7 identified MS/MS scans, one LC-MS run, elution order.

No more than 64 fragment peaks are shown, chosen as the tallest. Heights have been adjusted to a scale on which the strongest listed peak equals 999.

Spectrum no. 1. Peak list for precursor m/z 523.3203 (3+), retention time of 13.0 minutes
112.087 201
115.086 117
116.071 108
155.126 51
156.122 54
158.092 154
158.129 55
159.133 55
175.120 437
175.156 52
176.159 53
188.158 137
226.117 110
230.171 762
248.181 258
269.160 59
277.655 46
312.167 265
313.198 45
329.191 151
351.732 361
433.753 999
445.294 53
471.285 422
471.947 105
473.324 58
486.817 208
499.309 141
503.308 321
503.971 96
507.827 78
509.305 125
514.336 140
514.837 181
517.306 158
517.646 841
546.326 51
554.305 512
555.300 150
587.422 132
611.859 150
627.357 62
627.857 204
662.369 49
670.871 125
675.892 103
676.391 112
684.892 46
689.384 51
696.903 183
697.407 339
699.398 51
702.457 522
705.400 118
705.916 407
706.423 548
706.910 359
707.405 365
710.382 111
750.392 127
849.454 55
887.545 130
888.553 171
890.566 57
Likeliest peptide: (+229.16)-K(+229.16)DVGRPQPGR 98%
Monoisotopic mass: 1566.9360 Da
Precursor mass error: +2.0 ppm
Bond coverage: 5 of 9
Organism: Homo sapiens
Observed mass: 1566.939 Da
Residues whose order the peaks leave open: V3-R5, P6-Q7, P8-G9
Annotation:
112.087 201 imm. R-NH3
115.086 117 ?
116.071 108 ?
155.126 51 ?
156.122 54 ?
158.092 154 y1-NH3+
158.129 55 ?
159.133 55 ?
175.120 437 y1+
175.156 52 ?
176.159 53 ?
188.158 137 ?
226.117 110 internal PQ
230.171 762 tag ion
248.181 258 ?
269.160 59 ?
277.655 46 y5++
312.167 265 y3-NH3+
313.198 45 internal VGR
329.191 151 y3+
351.732 361 b2++
433.753 999 y8++
445.294 53 ?
471.285 422 ?
471.947 105 ?
473.324 58 ?
486.817 208 ?
499.309 141 b5-NH3++
503.308 321 ?
503.971 96 ?
507.827 78 b5++
509.305 125 ?
514.336 140 ?
514.837 181 ?
517.306 158 ?
517.646 841 precursor-NH3+++
546.326 51 ?
554.305 512 y5+
555.300 150 ?
587.422 132 b1+
611.859 150 b7-NH3++
627.357 62 ?
627.857 204 ?
662.369 49 ?
670.871 125 ?
675.892 103 ?
676.391 112 ?
684.892 46 ?
689.384 51 ?
696.903 183 ?
697.407 339 ?
699.398 51 ?
702.457 522 b2+
705.400 118 ?
705.916 407 ?
706.423 548 ?
706.910 359 ?
707.405 365 ?
710.382 111 ?
750.392 127 y7-NH3+
849.454 55 ?
887.545 130 ?
888.553 171 ?
890.566 57 ?

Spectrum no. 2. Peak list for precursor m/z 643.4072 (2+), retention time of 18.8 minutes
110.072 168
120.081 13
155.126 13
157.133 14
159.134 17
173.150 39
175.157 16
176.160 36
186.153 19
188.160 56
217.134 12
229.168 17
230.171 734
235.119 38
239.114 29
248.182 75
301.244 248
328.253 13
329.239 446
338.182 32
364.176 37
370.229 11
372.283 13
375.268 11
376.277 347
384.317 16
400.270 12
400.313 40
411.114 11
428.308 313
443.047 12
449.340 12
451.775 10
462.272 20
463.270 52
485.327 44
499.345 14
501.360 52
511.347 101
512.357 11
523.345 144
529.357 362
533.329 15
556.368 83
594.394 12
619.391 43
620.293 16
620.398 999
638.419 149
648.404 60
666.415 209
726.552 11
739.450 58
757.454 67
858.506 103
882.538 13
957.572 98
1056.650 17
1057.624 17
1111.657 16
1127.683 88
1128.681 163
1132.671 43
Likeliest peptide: (+229.16)-VVTHPFK(+229.16) 99%
Monoisotopic mass: 1284.7960 Da
Precursor mass error: +3.0 ppm
Bond coverage: 6 of 6
Organism: Homo sapiens
Observed mass: 1284.800 Da
Residues whose order the peaks leave open: none
Annotation:
110.072 168 imm. H
120.081 13 imm. F
155.126 13 ?
157.133 14 ?
159.134 17 ?
173.150 39 ?
175.157 16 ?
176.160 36 ?
186.153 19 ?
188.160 56 ?
217.134 12 ?
229.168 17 ?
230.171 734 tag ion
235.119 38 internal HP
239.114 29 internal TH
248.182 75 ?
301.244 248 a1+
328.253 13 ?
329.239 446 b1+
338.182 32 internal VTH
364.176 37 ?
370.229 11 ?
372.283 13 ?
375.268 11 ?
376.277 347 y1+
384.317 16 ?
400.270 12 ?
400.313 40 a2+
411.114 11 ?
428.308 313 b2+
443.047 12 ?
449.340 12 ?
451.775 10 ?
462.272 20 ?
463.270 52 ?
485.327 44 ?
499.345 14 ?
501.360 52 a3+
511.347 101 b3-H2O+
512.357 11 ?
523.345 144 y2+
529.357 362 b3+
533.329 15 ?
556.368 83 ?
594.394 12 ?
619.391 43 ?
620.293 16 ?
620.398 999 y3+
638.419 149 a4+
648.404 60 b4-H2O+
666.415 209 b4+
726.552 11 ?
739.450 58 y4-H2O+
757.454 67 y4+
858.506 103 y5+
882.538 13 ?
957.572 98 y6+
1056.650 17 ?
1057.624 17 ?
1111.657 16 ?
1127.683 88 ?
1128.681 163 ?
1132.671 43 ?

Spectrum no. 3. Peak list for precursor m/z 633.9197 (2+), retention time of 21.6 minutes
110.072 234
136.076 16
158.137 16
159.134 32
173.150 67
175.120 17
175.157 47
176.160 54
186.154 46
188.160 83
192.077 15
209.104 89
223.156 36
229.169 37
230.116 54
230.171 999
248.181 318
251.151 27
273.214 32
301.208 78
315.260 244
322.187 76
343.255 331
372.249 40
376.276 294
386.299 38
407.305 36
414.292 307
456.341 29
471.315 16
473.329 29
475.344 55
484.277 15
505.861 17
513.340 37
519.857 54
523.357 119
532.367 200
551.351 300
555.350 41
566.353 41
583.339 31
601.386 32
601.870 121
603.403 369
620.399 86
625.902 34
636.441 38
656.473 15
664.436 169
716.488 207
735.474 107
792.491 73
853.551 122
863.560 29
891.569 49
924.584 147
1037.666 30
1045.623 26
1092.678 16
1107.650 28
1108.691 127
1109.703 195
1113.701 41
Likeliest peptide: (+229.16)-IAHLAGVK(+229.16) 99%
Monoisotopic mass: 1265.8225 Da
Precursor mass error: +1.8 ppm
Bond coverage: 7 of 7
Organism: Homo sapiens
Observed mass: 1265.825 Da
Residues whose order the peaks leave open: none
Annotation:
110.072 234 imm. H
136.076 16 ?
158.137 16 ?
159.134 32 ?
173.150 67 ?
175.120 17 ?
175.157 47 ?
176.160 54 ?
186.154 46 ?
188.160 83 ?
192.077 15 ?
209.104 89 internal AH
223.156 36 internal HL-CO
229.169 37 ?
230.116 54 ?
230.171 999 tag ion
248.181 318 ?
251.151 27 internal HL
273.214 32 ?
301.208 78 ?
315.260 244 a1+
322.187 76 internal AHL
343.255 331 b1+
372.249 40 ?
376.276 294 y1+
386.299 38 a2+
407.305 36 ?
414.292 307 b2+
456.341 29 ?
471.315 16 ?
473.329 29 ?
475.344 55 y2+
484.277 15 ?
505.861 17 ?
513.340 37 ?
519.857 54 ?
523.357 119 a3+
532.367 200 y3+
551.351 300 b3+
555.350 41 ?
566.353 41 ?
583.339 31 ?
601.386 32 ?
601.870 121 ?
603.403 369 y4+
620.399 86 ?
625.902 34 ?
636.441 38 a4+
656.473 15 ?
664.436 169 b4+
716.488 207 y5+
735.474 107 b5+
792.491 73 b6+
853.551 122 y6+
863.560 29 ?
891.569 49 b7+
924.584 147 y7+
1037.666 30 ?
1045.623 26 ?
1092.678 16 ?
1107.650 28 ?
1108.691 127 ?
1109.703 195 ?
1113.701 41 ?

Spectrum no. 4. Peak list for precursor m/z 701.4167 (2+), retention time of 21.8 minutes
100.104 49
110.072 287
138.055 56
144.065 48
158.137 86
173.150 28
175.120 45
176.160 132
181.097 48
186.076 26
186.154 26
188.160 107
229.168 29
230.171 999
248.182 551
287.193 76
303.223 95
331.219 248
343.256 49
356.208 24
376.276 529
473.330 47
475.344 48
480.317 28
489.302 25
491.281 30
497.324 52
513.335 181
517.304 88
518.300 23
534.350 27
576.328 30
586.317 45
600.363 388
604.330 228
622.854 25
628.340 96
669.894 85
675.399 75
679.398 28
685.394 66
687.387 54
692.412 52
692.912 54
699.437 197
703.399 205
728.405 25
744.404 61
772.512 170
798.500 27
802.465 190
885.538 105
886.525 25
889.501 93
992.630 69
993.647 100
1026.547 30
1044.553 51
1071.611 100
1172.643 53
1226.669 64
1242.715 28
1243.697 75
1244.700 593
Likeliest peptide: (+229.16)-TWSVVSHK(+229.16) 99%
Monoisotopic mass: 1400.8182 Da
Precursor mass error: +0.5 ppm
Bond coverage: 7 of 7
Organism: Homo sapiens
Observed mass: 1400.819 Da
Residues whose order the peaks leave open: none
Annotation:
100.104 49 ?
110.072 287 imm. H
138.055 56 ?
144.065 48 ?
158.137 86 ?
173.150 28 ?
175.120 45 ?
176.160 132 ?
181.097 48 ?
186.076 26 ?
186.154 26 ?
188.160 107 ?
229.168 29 ?
230.171 999 tag ion
248.182 551 ?
287.193 76 ?
303.223 95 a1+
331.219 248 b1+
343.256 49 ?
356.208 24 ?
376.276 529 y1+
473.330 47 ?
475.344 48 ?
480.317 28 ?
489.302 25 a2+
491.281 30 ?
497.324 52 ?
513.335 181 y2+
517.304 88 b2+
518.300 23 ?
534.350 27 ?
576.328 30 a3+
586.317 45 b3-H2O+
600.363 388 y3+
604.330 228 b3+
622.854 25 ?
628.340 96 ?
669.894 85 ?
675.399 75 ?
679.398 28 ?
685.394 66 b4-H2O+
687.387 54 ?
692.412 52 precursor-H2O++
692.912 54 precursor-NH3++
699.437 197 y4+
703.399 205 b4+
728.405 25 ?
744.404 61 ?
772.512 170 ?
798.500 27 y5+
802.465 190 b5+
885.538 105 y6+
886.525 25 ?
889.501 93 b6+
992.630 69 ?
993.647 100 ?
1026.547 30 b7+
1044.553 51 ?
1071.611 100 y7+
1172.643 53 ?
1226.669 64 ?
1242.715 28 ?
1243.697 75 ?
1244.700 593 ?

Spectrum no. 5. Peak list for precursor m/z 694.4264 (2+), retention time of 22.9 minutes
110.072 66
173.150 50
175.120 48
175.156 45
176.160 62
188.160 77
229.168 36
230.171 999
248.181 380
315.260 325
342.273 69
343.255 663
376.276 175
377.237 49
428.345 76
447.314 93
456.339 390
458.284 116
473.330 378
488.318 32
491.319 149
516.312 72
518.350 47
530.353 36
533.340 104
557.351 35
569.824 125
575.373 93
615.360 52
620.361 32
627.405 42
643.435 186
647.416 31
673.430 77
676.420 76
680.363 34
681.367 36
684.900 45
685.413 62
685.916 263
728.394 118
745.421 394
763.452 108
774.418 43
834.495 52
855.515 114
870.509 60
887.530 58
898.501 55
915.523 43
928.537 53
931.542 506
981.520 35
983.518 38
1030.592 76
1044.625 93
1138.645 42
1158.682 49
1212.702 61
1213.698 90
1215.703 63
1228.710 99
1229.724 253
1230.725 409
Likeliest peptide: (+229.16)-FRPDGLPK(+229.16) 99%
Monoisotopic mass: 1386.8389 Da
Precursor mass error: -0.5 ppm
Bond coverage: 5 of 7
Organism: Homo sapiens
Observed mass: 1386.838 Da
Residues whose order the peaks leave open: P3-D4, G5-L6
Annotation:
110.072 66 ?
173.150 50 ?
175.120 48 ?
175.156 45 ?
176.160 62 ?
188.160 77 ?
229.168 36 ?
230.171 999 tag ion
248.181 380 ?
315.260 325 ?
342.273 69 ?
343.255 663 ?
376.276 175 y1+
377.237 49 b1+
428.345 76 ?
447.314 93 ?
456.339 390 ?
458.284 116 ?
473.330 378 y2+
488.318 32 ?
491.319 149 ?
516.312 72 b2-NH3+
518.350 47 ?
530.353 36 ?
533.340 104 b2+
557.351 35 ?
569.824 125 ?
575.373 93 ?
615.360 52 ?
620.361 32 ?
627.405 42 ?
643.435 186 y4+
647.416 31 ?
673.430 77 ?
676.420 76 ?
680.363 34 ?
681.367 36 ?
684.900 45 ?
685.413 62 ?
685.916 263 precursor-NH3++
728.394 118 b4-NH3+
745.421 394 b4+
763.452 108 ?
774.418 43 ?
834.495 52 ?
855.515 114 y6+
870.509 60 ?
887.530 58 a6+
898.501 55 b6-NH3+
915.523 43 b6+
928.537 53 ?
931.542 506 ?
981.520 35 ?
983.518 38 ?
1030.592 76 ?
1044.625 93 ?
1138.645 42 ?
1158.682 49 ?
1212.702 61 ?
1213.698 90 ?
1215.703 63 ?
1228.710 99 ?
1229.724 253 ?
1230.725 409 ?

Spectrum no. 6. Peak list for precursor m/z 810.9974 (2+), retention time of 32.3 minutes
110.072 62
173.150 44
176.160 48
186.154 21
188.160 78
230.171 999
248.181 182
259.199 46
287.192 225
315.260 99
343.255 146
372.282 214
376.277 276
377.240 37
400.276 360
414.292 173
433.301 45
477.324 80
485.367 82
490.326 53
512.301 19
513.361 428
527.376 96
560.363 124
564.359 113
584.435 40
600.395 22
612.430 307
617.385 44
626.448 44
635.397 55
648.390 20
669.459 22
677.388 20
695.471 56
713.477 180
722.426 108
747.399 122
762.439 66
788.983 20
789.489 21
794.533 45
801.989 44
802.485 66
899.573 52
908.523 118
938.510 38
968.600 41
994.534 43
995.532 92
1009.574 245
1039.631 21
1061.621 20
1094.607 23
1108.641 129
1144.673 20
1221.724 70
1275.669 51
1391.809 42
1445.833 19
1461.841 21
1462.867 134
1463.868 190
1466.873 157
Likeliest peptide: (+229.16)-LAIVGGGYTPSK(+229.16) 90%
Monoisotopic mass: 1619.9652 Da
Precursor mass error: +9.3 ppm
Bond coverage: 7 of 11
Organism: Homo sapiens
Observed mass: 1619.980 Da
Residues whose order the peaks leave open: G6-T9, P10-S11
Annotation:
110.072 62 ?
173.150 44 ?
176.160 48 ?
186.154 21 ?
188.160 78 ?
230.171 999 tag ion
248.181 182 ?
259.199 46 ?
287.192 225 ?
315.260 99 a1+
343.255 146 b1+
372.282 214 ?
376.277 276 y1+
377.240 37 ?
400.276 360 ?
414.292 173 b2+
433.301 45 ?
477.324 80 ?
485.367 82 ?
490.326 53 ?
512.301 19 ?
513.361 428 ?
527.376 96 b3+
560.363 124 y3+
564.359 113 ?
584.435 40 ?
600.395 22 ?
612.430 307 ?
617.385 44 ?
626.448 44 b4+
635.397 55 ?
648.390 20 ?
669.459 22 ?
677.388 20 ?
695.471 56 ?
713.477 180 ?
722.426 108 ?
747.399 122 ?
762.439 66 ?
788.983 20 ?
789.489 21 ?
794.533 45 ?
801.989 44 precursor-H2O++
802.485 66 precursor-NH3++
899.573 52 ?
908.523 118 ?
938.510 38 y7+
968.600 41 ?
994.534 43 ?
995.532 92 y8+
1009.574 245 ?
1039.631 21 ?
1061.621 20 b9+
1094.607 23 y9+
1108.641 129 ?
1144.673 20 ?
1221.724 70 ?
1275.669 51 ?
1391.809 42 ?
1445.833 19 ?
1461.841 21 ?
1462.867 134 ?
1463.868 190 ?
1466.873 157 ?

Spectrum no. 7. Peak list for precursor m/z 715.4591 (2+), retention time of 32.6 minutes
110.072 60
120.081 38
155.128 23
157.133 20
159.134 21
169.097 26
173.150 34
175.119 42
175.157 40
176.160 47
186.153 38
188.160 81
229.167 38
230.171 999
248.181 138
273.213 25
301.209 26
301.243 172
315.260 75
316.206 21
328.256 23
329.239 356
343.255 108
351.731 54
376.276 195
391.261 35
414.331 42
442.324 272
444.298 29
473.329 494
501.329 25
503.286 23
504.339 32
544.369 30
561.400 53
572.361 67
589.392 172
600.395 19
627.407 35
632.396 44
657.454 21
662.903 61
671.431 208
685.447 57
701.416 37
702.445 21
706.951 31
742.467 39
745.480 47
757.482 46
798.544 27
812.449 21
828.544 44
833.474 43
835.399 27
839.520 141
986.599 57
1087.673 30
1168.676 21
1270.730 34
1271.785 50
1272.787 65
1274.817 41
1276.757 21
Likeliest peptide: (+229.16)-LTQIIQQK(+229.16) 90%
Monoisotopic mass: 1428.9070 Da
Precursor mass error: -2.3 ppm
Bond coverage: 7 of 7
Organism: Homo sapiens
Observed mass: 1428.904 Da
Residues whose order the peaks leave open: none
Annotation:
110.072 60 ?
120.081 38 ?
155.128 23 ?
157.133 20 ?
159.134 21 ?
169.097 26 ?
173.150 34 ?
175.119 42 ?
175.157 40 ?
176.160 47 ?
186.153 38 ?
188.160 81 ?
229.167 38 ?
230.171 999 tag ion
248.181 138 ?
273.213 25 ?
301.209 26 ?
301.243 172 ?
315.260 75 a1+
316.206 21 ?
328.256 23 ?
329.239 356 ?
343.255 108 b1+
351.731 54 ?
376.276 195 y1+
391.261 35 ?
414.331 42 ?
442.324 272 ?
444.298 29 b2+
473.329 494 ?
501.329 25 ?
503.286 23 ?
504.339 32 y2+
544.369 30 a3+
561.400 53 ?
572.361 67 b3+
589.392 172 ?
600.395 19 ?
627.407 35 ?
632.396 44 y3+
657.454 21 a4+
662.903 61 ?
671.431 208 ?
685.447 57 b4+
701.416 37 ?
702.445 21 ?
706.951 31 precursor-NH3++
742.467 39 ?
745.480 47 y4+
757.482 46 ?
798.544 27 ?
812.449 21 ?
828.544 44 ?
833.474 43 ?
835.399 27 ?
839.520 141 ?
986.599 57 ?
1087.673 30 y7+
1168.676 21 ?
1270.730 34 ?
1271.785 50 ?
1272.787 65 ?
1274.817 41 ?
1276.757 21 ?
Probable co-eluting peptide: (+229.16)-VIFPAPTPK(+229.16)/2 at m/z 714.46, with 442.324 (b2+), 473.329 (y2+), 589.392 (b3+), 671.431 (y4+), 742.467 (y5+), 757.482 (b5+), 839.520 (y6+)

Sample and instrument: Organism(s): Homo sapiens. Recorded for this sample: run type: fraction series; material: synovial tissue; mixed groups: rheumatoid arthritis pools and osteoarthritis pools; extract: high pH reversed-phase peptide fraction. Digestion was done with trypsin. The mass spectrometer used was Q Exactive, with HCD as the fragmentation method.